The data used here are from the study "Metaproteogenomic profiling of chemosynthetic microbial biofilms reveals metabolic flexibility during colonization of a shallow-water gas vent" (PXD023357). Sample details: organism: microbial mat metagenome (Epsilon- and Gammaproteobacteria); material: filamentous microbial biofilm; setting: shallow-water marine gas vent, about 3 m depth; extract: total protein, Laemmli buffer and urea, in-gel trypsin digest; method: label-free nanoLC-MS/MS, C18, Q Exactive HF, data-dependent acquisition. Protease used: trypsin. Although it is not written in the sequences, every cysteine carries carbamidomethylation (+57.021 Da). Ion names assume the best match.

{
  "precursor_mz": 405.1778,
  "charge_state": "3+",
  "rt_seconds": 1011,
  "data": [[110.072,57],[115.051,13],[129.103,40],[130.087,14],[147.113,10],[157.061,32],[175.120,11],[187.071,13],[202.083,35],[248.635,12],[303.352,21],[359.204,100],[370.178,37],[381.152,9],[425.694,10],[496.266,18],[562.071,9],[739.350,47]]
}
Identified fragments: 175.120 is y1 +R, 359.204 is y3 +PS, 496.266 is y4 +H, 248.635 is y4++, 739.350 is y7 +GGE, 370.178 is y7++, 202.083 is b2 +SN, 425.694 is y8-H2O++, 115.051 is int. GG, 187.071 is int. GE, 381.152 is int. GGEH, 110.072 is H immonium
Putative peptide: SNSGEGGEHPSR
Match confidence: fairly confident
Modified residues: none; Calculated mass: 1212.5119 Da; Precursor mass error: -0.3 ppm; Explained intensity: 74%; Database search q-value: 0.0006; Measured neutral mass: 1212.512 Da; Order not fixed by the main ion series: S1-N2, S3-E5, G6-E8, P10-S11